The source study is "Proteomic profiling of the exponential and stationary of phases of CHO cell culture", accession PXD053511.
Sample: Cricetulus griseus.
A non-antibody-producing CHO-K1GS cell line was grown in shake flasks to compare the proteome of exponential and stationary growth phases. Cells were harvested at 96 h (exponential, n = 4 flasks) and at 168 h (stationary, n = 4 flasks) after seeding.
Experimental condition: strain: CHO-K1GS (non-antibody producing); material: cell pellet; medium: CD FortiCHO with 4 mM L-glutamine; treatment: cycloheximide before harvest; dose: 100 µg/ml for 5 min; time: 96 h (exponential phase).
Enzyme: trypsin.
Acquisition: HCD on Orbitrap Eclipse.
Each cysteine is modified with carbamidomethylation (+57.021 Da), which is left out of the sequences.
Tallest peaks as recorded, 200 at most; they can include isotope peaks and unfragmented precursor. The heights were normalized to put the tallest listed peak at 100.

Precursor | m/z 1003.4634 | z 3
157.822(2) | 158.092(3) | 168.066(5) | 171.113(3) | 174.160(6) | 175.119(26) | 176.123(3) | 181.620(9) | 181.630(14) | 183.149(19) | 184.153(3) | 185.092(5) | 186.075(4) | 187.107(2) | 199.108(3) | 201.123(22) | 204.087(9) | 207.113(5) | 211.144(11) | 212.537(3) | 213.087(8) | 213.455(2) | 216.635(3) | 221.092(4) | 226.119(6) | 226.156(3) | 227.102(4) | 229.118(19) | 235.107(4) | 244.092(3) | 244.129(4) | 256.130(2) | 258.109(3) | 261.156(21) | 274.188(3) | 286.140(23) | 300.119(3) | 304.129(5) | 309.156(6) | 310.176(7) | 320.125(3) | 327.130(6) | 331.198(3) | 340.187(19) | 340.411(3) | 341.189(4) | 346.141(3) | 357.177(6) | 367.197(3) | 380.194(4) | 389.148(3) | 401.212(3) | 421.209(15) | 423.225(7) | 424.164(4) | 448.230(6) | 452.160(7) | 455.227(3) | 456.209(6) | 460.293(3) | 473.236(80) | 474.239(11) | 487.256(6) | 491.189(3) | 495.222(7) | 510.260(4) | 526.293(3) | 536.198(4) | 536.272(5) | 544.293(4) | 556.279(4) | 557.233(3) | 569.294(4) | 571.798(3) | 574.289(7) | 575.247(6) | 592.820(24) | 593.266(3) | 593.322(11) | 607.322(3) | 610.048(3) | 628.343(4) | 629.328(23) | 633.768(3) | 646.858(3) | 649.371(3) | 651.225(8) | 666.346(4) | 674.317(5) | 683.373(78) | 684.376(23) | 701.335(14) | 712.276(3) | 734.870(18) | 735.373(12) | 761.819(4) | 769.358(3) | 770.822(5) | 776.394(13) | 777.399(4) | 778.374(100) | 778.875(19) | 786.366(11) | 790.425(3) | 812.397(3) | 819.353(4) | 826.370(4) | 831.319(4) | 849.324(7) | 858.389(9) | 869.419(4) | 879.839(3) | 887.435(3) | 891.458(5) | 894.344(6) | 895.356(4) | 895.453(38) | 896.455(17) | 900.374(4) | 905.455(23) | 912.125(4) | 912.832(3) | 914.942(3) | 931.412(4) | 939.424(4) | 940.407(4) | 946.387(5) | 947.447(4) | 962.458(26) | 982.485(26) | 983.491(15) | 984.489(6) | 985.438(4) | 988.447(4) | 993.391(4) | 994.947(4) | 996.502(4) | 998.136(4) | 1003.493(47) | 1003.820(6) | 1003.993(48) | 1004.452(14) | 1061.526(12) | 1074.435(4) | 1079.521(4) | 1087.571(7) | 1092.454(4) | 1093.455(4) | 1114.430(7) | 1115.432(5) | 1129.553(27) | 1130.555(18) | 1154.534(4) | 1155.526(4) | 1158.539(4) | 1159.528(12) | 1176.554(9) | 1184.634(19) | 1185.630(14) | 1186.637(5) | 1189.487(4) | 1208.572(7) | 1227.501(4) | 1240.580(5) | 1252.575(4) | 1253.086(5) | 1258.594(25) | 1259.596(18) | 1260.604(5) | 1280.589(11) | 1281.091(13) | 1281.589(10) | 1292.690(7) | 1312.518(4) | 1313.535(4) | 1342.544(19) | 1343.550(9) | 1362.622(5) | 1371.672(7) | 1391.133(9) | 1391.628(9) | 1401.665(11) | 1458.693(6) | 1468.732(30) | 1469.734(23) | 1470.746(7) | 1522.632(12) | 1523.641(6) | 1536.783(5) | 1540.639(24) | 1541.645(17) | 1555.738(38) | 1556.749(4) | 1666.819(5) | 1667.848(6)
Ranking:
1. VEGYGSVCSCKDPTPIEFSPDPLPDNK	99%
Modifications: only the fixed ones | Calculated mass: 3007.3579 Da | Error: +3.5 ppm | Explained intensity: 48% | Protein match: Protein O-linked-mannose beta-1,2-N-acetylglucosaminyltransferase (Pomgnt1, G3GYN7) | Location: 271-297
Labelled peaks:
- 261.156: y(2) +NK
- 473.236: y(4) +PD
- 683.373: y(6) +PL
- 895.453: y(8) +PD
- 448.230: y(8)++
- 982.485: y(9) +S
- 1129.553: y(10) +F
- 1258.594: y(11) +E
- 1371.672: y(12) +I
- 1468.732: y(13) +P
- 734.870: y(13)++
- 1666.819: y(15) +PT
- 1208.572: y(21)++
- 1280.589: y(23)++ +GS
- 229.118: b(2) +VE
- 286.140: b(3) +G
- 1342.544: b(12)
- 1540.639: b(14) +PT
- 770.822: b(14)++
- 819.353: b(15)++ +P
- 940.407: b(17)++ +IE
- 244.129: y(2)-NH3
- 455.227: y(4)-H2O
- 456.209: y(4)-NH3
- 569.294: y(5)-NH3
- 666.346: y(6)-NH3
- 556.279: y(10)-H2O++
- 1240.580: y(11)-H2O
- 776.394: y(14)-H2O++
- 575.247: b(6)-H2O
- 674.317: b(7)-H2O
- 1522.632: b(14)-H2O
- 761.819: b(14)-H2O++
- 931.412: b(17)-H2O++
- 201.123: a(2)
- 171.113: PT-CO internal
- 183.149: PI-CO internal
- 185.092: SP internal
- 187.107: SV internal
- 199.108: PT internal
- 207.113: FS-CO internal
- 211.144: PI internal
- 213.087: DP internal
- 221.092: GY internal
- 235.107: FS internal
- 300.119: SPD internal
- 327.130: PDN internal
- 340.187: PIE internal
- 423.225: PDPL internal
- 487.256: PIEF internal
- 491.189: SCKD internal
- 536.198: CSCK internal
- 574.289: PIEFS internal
- 184.153: PI-CO internal isotope
- 341.189: PIE internal isotope
- 474.239: y(4) isotope
- 684.376: y(6) isotope
- 735.373: y(13)++ isotope
- 896.455: y(8) isotope
- 983.491: y(9) isotope
- 984.489: y(9) 2nd isotope
- 1130.555: y(10) isotope
- 1259.596: y(11) isotope
- 1260.604: y(11) 2nd isotope
- 1281.091: y(23)++ isotope
- 1281.589: y(23)++ 2nd isotope
- 1343.550: b(12) isotope
- 1469.734: y(13) isotope
- 1470.746: y(13) 2nd isotope
- 1523.641: b(14)-H2O isotope
- 1541.645: b(14) isotope